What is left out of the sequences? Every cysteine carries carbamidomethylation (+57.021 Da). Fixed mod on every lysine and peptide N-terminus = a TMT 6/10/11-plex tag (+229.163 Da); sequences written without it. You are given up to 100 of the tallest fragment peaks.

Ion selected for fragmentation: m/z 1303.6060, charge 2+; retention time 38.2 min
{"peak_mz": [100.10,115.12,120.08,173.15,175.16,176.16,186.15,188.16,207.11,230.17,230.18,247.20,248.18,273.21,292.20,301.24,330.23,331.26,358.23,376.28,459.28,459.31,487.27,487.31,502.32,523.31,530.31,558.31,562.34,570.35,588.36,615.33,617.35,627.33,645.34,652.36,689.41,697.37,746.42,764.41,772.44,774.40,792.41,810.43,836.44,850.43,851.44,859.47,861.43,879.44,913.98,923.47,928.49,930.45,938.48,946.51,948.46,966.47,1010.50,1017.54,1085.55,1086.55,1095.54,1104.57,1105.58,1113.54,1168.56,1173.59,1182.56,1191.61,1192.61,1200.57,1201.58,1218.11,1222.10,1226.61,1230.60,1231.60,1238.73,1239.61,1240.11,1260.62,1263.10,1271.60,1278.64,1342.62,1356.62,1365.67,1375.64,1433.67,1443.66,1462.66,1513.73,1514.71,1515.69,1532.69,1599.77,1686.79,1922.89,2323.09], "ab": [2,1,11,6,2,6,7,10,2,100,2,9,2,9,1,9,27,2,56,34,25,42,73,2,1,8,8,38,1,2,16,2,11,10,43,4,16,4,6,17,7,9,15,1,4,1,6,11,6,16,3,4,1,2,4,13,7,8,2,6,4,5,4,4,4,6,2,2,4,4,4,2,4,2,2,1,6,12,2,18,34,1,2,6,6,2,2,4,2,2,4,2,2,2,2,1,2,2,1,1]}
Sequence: QEASFSSFSSSSASSM(+15.99)TEM(+15.99)K
Reliability: 0.99
Runners-up: none close
Formula: C102[13C]8H174N24[15N]2O42S2; Monoisotopic mass: 2605.1929 Da; Error: +1.7 ppm; Intensity explained: 71%; Backbone bonds with an ion: 13 of 19; Precursor neutral mass: 2605.197 Da; Order not fixed by the main ion series: S10-A13, S14-T17
Assignments: imm F (120.08); tag ion (230.17); a1 (330.23); b1 (358.23); y1 (376.28); a2 (459.28); y2-CH4SO (459.31); b2 (487.27); y2 (523.31); a3 (530.31); b3 (558.31); y3-CH4SO (588.36); a4 (617.35); b4-H2O (627.33); b4 (645.34); y3 (652.36); y4-CH4SO (689.41); a5 (764.41); b5-H2O (774.40); b5 (792.41); y5-CH4SO (836.44); a6 (851.44); b6-H2O (861.43); b6 (879.44); y6-CH4SO (923.47); a7 (938.48); b7-H2O (948.46); b7 (966.47); y7-CH4SO (1010.50); a8 (1085.55); b8-H2O (1095.54); b8 (1113.54); y9-CH4SO (1168.56); b9-H2O (1182.56); b9 (1200.57); parent-CH4SO 2+ (1271.60); b11-H2O (1356.62); b12-H2O (1443.66); b13 (1532.69)

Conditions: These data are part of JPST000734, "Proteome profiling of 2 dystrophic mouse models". Source species: Mus musculus. Proteolytic enzyme: trypsin. Run on Q Exactive, fragmented with HCD.